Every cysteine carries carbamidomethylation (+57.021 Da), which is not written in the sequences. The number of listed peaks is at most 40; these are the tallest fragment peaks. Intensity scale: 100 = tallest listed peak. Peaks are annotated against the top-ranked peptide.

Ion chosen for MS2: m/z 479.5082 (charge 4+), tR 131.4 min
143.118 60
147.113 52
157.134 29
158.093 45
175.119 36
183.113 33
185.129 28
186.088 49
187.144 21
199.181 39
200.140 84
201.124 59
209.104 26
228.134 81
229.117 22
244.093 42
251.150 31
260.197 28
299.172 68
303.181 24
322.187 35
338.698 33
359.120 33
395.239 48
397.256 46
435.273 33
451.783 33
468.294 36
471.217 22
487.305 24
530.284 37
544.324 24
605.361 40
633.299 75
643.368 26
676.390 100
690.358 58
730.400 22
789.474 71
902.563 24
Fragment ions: 147.113 = y1 +K; 260.197 = y2 +L; 397.256 = y3 +H; 468.294 = y4 +A; 605.361 = y5 +H; 303.181 = y5^2+; 676.390 = y6 +A; 338.698 = y6^2+; 789.474 = y7 +I; 395.239 = y7^2+; 902.563 = y8 +L; 451.783 = y8^2+; 487.305 = y9^2+ +A; 544.324 = y10^2+ +N; 228.134 = b2 +NL; 471.217 = b4 +NE; 200.140 = a2; 157.134 = int(AL-CO); 158.093 = int(NA-CO); 185.129 = int(AL); 186.088 = int(NA); 209.104 = int(AH); 244.093 = int(NE); 251.150 = int(HL); 299.172 = int(LNA); 322.187 = int(IAH); 359.120 = int(NED); 435.273 = int(LIAH)
First choice: NLNEDELNALIAHAHLK, probability 0.99
Modified residues: none
Formula: C83H135N25O27
Calculated monoisotopic mass: 1913.9959 Da
Precursor mass error: +4.1 ppm
Explained intensity: 71%
Backbone bonds with an ion: 12 of 16
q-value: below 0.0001
Protein's organism: Caenorhabditis elegans
Measured neutral mass: 1914.004 Da
Order not shown by the fragments: N1-L2, N3-E4, D5-L7

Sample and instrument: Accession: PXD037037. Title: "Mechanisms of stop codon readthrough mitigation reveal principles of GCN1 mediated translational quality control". The study covers Caenorhabditis elegans and Homo sapiens. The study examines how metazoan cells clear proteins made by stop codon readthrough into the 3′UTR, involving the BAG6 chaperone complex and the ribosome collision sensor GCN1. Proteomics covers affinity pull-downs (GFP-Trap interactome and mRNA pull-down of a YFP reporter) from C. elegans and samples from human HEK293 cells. Worm lysates were used for GFP-Trap or UV-crosslinked biotinylated-probe mRNA pull-down. Bound proteins were digested on-bead with the iST kit (trypsin) and measured label-free on a Q Exactive HF. The proteins were cleaved with trypsin. Which instrument and fragmentation? Q Exactive HF and HCD.